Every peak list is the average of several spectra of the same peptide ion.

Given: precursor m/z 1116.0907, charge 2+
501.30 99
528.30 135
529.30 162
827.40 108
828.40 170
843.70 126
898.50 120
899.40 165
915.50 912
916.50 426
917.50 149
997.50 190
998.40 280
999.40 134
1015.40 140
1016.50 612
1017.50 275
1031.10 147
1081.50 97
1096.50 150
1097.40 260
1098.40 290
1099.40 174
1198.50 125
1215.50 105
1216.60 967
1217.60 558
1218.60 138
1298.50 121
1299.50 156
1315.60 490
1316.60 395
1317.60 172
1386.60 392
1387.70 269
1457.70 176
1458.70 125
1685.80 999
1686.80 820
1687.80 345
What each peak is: [(915.50, "y9"), (1016.50, "y10"), (1216.60, "y12"), (1315.60, "y13"), (1386.60, "y14"), (1457.70, "y15"), (1685.80, "y17"), (843.70, "y17^2"), (1031.10, "y21^2"), (1015.40, "b11"), (1215.50, "b13"), (528.30, "b6-18"), (529.30, "b6-17"), (827.40, "b9-18"), (828.40, "b9-17"), (899.40, "b10-17"), (997.50, "b11-18"), (1096.50, "b12-18"), (1097.40, "b12-17"), (1299.50, "b14-17"), (898.50, "b10-18 or y9-17"), (998.40, "b11-17 or y10-18"), (1198.50, "b13-17 or y12-18"), (1298.50, "b14-18 or y13-17"), (1017.50, "y10 13C"), (1217.60, "y12 13C"), (1387.70, "y14 13C"), (1458.70, "y15 13C"), (1686.80, "y17 13C")]
Best match: GIGNGFPMAAVVTTPEIASSLAK (fairly confident)
Modifications: none
Chemical formula: C99H163N25O31S
Monoisotopic mass: 2230.1668 Da
Matched intensity: 79%
Backbone bonds with an ion: 8 of 22
Protein: Alanine--glyoxylate aminotransferase 2, mitochondrial (Agxt2, Q64565)
Position in protein: 349-371
Protein's organism: Rattus norvegicus
Residues whose order the peaks leave open: G1-I2, G3-F6, P7-M8, V12-T13, P15-K23

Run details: Sample from Rattus norvegicus. Precursors were fragmented using CID. The fragment scans are low resolution (about ±0.5 m/z).